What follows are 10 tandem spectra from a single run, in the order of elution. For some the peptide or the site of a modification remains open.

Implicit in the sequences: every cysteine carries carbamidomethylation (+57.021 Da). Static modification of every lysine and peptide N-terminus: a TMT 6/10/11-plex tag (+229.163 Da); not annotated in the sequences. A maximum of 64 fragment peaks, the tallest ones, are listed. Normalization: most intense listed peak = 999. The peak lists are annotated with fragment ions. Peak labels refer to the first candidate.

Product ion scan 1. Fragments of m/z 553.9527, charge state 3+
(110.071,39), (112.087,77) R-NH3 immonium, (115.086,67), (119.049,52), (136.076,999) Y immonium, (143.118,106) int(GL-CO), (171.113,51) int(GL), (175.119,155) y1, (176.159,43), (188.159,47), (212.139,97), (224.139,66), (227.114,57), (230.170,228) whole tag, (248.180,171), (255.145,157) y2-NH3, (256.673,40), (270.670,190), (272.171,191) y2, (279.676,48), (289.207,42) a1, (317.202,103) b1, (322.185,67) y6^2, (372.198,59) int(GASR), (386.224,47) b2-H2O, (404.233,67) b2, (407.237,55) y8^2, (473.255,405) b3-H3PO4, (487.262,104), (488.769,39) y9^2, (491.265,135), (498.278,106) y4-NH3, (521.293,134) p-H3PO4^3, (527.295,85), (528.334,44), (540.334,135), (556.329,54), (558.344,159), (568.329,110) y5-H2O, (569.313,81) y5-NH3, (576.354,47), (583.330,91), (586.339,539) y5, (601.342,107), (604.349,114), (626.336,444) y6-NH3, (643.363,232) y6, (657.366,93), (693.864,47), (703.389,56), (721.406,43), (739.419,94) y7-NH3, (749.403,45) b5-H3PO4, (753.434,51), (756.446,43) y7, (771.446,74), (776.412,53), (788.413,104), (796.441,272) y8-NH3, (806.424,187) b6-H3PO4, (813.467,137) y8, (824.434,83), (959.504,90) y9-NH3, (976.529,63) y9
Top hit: SSS[+79.9663]LYGLGASRPR (prob. 0.90); or SS[+79.9663]SLYGLGASRPR (prob. 0.05)

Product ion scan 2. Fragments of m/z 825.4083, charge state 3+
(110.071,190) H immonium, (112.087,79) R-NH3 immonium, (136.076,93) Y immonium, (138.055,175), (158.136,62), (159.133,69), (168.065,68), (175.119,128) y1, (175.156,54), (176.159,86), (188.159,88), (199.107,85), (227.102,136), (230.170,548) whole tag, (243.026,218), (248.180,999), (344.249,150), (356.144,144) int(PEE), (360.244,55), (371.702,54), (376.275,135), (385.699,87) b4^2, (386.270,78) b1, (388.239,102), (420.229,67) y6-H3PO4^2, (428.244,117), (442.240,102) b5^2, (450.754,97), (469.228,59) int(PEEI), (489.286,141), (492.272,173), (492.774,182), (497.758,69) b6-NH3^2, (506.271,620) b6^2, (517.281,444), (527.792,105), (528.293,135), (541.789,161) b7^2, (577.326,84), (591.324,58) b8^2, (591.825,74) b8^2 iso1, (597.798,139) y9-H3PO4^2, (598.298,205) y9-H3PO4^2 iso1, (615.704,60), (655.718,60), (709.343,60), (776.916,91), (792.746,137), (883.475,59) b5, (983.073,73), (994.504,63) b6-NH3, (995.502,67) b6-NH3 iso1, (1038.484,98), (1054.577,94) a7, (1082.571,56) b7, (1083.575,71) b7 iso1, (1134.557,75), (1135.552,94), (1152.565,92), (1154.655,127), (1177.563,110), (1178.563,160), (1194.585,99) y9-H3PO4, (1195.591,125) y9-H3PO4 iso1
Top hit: RHCSLQAVPEEIYRYS[+79.9663]R via the M+1 peak (prob. 0.90)

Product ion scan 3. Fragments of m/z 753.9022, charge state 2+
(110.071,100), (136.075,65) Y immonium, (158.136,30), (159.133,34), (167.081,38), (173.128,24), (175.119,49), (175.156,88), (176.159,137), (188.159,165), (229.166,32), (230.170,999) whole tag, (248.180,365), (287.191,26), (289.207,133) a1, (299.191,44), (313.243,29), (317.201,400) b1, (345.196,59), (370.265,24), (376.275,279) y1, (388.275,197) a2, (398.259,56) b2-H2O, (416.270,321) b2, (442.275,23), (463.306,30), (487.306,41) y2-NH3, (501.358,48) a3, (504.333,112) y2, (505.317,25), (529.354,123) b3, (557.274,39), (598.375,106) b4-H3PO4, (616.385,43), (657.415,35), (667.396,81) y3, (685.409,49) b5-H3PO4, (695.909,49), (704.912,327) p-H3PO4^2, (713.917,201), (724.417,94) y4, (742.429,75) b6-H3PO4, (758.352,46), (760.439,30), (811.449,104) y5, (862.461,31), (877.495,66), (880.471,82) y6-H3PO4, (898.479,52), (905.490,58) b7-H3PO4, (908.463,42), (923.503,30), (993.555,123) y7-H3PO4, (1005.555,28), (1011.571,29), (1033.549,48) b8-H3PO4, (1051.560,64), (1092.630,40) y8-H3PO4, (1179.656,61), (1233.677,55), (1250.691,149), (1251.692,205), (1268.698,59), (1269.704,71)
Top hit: SVLS[+79.9663]SGYQK (prob. 0.60); or SVLSS[+79.9663]GYQK (prob. 0.35)

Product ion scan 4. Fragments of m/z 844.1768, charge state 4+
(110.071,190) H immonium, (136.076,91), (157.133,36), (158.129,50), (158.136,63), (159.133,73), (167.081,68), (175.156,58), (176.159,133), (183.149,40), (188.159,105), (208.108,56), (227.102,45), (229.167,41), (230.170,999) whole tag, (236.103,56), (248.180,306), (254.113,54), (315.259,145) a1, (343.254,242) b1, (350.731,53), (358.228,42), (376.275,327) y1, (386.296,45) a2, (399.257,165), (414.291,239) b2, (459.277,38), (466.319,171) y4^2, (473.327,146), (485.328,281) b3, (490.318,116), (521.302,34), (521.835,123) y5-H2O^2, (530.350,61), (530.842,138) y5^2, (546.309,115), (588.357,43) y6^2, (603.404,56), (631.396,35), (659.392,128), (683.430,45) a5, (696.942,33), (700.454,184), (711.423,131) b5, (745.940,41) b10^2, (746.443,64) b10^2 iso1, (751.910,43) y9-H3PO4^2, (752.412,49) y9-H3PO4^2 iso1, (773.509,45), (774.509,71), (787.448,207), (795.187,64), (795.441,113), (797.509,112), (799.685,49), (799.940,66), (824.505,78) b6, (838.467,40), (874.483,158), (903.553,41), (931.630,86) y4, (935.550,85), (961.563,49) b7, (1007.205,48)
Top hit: IAAPELHKGDS[+79.9663]DS[+79.9663]EEDEPTKK via the M+1 peak (prob. 0.99)

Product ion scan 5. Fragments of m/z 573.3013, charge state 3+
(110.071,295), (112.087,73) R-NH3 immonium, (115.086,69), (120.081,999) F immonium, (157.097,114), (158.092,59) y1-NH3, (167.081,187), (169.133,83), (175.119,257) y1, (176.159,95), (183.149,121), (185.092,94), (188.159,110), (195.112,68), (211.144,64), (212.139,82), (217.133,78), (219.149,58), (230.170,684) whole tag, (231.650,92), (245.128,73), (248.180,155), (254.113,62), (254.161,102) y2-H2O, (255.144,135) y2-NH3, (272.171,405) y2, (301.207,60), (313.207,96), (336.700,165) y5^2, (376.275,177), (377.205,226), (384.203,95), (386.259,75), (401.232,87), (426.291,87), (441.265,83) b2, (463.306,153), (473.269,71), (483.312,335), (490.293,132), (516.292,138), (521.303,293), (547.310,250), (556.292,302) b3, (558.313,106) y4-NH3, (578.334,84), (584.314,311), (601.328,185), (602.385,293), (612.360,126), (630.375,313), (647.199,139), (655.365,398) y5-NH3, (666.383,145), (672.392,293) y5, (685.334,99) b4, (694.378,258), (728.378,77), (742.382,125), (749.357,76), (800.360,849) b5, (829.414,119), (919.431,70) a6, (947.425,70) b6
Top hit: PNDEDFVPFRPR (prob. 0.99)

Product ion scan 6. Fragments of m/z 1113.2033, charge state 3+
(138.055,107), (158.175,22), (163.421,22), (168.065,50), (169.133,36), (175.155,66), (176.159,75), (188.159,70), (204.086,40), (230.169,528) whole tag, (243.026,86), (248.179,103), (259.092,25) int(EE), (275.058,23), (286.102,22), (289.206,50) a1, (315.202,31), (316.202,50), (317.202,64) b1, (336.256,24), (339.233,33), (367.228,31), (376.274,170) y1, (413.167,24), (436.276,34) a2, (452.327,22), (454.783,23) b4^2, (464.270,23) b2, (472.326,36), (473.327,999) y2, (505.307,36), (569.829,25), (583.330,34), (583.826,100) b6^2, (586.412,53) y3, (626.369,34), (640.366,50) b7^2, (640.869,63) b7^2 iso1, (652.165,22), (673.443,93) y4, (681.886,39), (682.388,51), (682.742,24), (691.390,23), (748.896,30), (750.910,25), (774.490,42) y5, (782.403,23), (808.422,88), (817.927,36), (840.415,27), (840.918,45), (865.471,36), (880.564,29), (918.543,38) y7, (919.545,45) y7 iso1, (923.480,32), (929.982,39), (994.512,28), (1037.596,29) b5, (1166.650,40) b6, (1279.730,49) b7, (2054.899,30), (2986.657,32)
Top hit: SFSKEELM[+15.9949]S[+79.9663]S[+79.9663]DLEETAGSTSIPK via the M+1 peak (prob. 0.30); or SFSKEELM[+15.9949]S[+79.9663]SDLEET[+79.9663]AGSTSIPK via the M+1 peak (prob. 0.30); or SFSKEELM[+15.9949]SS[+79.9663]DLEET[+79.9663]AGSTSIPK via the M+1 peak (prob. 0.30); or SFSKEELM[+15.9949]SSDLEET[+79.9663]AGS[+79.9663]TSIPK via the M+1 peak (prob. 0.05)

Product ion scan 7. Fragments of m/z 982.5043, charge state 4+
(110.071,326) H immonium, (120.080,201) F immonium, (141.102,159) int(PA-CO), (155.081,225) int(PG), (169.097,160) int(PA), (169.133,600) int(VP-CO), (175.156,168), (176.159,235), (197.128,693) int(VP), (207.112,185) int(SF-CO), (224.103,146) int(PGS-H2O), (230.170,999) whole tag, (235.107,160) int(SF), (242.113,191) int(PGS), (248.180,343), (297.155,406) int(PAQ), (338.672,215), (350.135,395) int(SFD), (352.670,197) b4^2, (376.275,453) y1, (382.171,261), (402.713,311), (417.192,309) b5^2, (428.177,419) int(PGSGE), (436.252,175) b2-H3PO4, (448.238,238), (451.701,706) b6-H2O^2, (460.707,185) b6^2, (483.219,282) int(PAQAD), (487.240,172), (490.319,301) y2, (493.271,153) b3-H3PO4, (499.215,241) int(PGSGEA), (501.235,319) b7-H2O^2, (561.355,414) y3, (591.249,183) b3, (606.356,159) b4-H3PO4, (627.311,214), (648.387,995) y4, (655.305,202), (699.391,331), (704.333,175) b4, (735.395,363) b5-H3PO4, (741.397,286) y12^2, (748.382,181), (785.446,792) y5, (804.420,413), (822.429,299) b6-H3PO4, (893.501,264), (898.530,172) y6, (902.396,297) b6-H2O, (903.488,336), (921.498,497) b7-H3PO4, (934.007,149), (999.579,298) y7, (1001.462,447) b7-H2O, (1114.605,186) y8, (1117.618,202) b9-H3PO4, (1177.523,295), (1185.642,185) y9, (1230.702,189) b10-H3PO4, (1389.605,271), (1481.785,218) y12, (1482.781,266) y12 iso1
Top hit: S[+79.9663]HGLESVPVLPGSGEAGVSFDLPAQADTLHSANK via the M+1 peak (prob. 0.99)

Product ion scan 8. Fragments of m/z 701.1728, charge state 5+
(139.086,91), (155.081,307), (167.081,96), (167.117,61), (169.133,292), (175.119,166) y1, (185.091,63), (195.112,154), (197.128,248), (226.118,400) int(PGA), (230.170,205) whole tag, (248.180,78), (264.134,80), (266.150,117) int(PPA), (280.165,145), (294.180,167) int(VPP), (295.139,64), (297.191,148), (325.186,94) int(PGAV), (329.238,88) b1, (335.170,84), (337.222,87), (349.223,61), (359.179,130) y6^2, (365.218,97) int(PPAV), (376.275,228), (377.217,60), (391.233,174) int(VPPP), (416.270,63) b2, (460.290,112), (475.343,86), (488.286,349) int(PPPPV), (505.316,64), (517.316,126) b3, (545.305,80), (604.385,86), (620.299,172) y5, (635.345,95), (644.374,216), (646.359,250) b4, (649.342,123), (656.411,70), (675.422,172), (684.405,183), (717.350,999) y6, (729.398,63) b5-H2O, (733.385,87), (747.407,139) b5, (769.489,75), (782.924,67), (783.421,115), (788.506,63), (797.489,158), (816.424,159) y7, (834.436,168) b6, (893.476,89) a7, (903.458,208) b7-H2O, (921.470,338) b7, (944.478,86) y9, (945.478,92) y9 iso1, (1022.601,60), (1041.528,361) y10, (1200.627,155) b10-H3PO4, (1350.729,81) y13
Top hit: VSTETSSPLS[+79.9663]PPAVPPPPVPVLPGAVPSQTER via the M+2 peak (prob. 0.85)

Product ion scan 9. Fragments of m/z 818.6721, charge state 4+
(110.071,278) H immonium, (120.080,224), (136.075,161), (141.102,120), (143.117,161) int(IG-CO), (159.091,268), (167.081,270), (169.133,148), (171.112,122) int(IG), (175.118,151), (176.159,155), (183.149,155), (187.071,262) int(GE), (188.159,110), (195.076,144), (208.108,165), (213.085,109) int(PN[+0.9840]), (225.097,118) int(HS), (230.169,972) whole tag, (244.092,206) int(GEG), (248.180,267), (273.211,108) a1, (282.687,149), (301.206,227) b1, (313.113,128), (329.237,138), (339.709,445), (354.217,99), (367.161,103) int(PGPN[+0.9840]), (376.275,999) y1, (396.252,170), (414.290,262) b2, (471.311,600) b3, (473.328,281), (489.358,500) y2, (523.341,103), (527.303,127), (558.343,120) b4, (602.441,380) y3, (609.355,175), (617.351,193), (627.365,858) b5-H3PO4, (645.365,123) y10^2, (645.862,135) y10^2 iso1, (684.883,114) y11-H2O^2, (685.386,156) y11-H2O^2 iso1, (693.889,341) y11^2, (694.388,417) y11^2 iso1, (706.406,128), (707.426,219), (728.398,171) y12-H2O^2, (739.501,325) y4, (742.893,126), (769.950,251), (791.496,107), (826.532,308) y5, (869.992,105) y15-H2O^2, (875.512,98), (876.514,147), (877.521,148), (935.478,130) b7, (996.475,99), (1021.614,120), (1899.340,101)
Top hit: AIGSS[+79.9663]PLGS[+79.9663]GEGLLGLSPGPN[+0.9840]GHSHLLK (prob. 0.85)

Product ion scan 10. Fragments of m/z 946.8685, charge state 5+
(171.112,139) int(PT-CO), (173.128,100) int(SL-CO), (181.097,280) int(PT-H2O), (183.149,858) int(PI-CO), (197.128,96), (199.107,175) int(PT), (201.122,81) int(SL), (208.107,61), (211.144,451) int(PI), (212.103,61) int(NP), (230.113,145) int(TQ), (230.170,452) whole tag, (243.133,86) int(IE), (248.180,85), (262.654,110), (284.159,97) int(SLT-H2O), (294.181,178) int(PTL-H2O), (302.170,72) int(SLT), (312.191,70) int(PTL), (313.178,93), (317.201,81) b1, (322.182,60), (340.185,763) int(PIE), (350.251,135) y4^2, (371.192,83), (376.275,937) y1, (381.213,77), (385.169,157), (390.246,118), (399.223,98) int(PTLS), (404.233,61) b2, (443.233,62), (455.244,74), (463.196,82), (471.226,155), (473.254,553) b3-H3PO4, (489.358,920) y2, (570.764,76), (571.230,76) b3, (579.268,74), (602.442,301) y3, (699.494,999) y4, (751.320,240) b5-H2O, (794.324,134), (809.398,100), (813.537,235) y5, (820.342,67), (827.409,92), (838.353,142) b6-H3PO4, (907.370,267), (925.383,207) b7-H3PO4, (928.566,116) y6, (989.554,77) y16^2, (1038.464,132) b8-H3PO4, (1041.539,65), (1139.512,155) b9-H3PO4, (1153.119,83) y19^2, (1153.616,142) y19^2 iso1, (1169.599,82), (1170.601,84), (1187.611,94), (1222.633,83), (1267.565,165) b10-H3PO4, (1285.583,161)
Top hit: SSS[+79.9663]PTS[+79.9663]SLTQPIEM[+15.9949]PTLSSSPTEERPTVGPGQQDNPLLK via the M+2 peak (prob. 0.30); or SSS[+79.9663]PT[+79.9663]SSLTQPIEM[+15.9949]PTLSSSPTEERPTVGPGQQDNPLLK via the M+2 peak (prob. 0.20); or SSS[+79.9663]PTSSLTQPIEM[+15.9949]PTLSSS[+79.9663]PTEERPTVGPGQQDNPLLK via the M+2 peak (prob. 0.15); or SSS[+79.9663]PTSS[+79.9663]LTQPIEM[+15.9949]PTLSSSPTEERPTVGPGQQDNPLLK via the M+2 peak (prob. 0.15)

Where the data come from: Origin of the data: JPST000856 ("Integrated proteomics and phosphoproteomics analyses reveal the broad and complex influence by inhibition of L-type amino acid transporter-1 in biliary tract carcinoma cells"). Source organism: Homo sapiens. Conditions of this sample: strain: KKU-213; material: biliary tract cancer cells; extract: IMAC phosphopeptide enrichment. Proteins were cut into peptides with trypsin. The instrument was Q Exactive.